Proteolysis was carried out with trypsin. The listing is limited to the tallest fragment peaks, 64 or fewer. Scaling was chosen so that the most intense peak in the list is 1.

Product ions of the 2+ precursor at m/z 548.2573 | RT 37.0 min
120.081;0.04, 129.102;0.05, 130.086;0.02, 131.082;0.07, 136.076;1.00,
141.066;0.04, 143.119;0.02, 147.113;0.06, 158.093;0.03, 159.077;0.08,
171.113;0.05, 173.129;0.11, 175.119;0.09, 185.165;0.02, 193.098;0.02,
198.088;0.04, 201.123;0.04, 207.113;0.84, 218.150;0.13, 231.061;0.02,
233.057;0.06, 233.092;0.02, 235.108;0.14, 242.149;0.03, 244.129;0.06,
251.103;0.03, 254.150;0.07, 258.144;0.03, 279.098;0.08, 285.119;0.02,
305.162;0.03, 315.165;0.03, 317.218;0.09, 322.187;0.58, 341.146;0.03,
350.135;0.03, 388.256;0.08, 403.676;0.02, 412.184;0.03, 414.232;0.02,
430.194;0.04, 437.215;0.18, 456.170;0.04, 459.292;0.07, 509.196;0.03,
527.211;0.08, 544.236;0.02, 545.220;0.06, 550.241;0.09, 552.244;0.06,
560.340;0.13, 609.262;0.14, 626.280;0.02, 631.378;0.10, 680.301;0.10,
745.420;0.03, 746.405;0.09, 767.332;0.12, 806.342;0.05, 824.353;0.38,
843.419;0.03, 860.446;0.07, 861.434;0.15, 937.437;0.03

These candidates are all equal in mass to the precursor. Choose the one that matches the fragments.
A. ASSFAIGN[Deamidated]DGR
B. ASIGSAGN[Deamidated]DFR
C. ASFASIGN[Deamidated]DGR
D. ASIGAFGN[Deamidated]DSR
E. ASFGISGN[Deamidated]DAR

Option: B; peptide: ASIGSAGN[Deamidated]DFR. b and y ions matched in the spectrum: 3 for A, 10 for B, 3 for C, 5 for D and 3 for E.

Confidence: 0.99
Fragment matches:
120.081	imm(F)
131.082	a2
141.066	b2-18
158.093	y1-17
159.077	b2
175.119	y1
254.150	b3-18
258.144	int SIG
305.162	y2-17
322.187	y2
403.676	y8-18^2+
437.215	y3
552.244	y4
609.262	y5
680.301	y6
767.332	y7
806.342	y8-18
824.353	y8
937.437	y9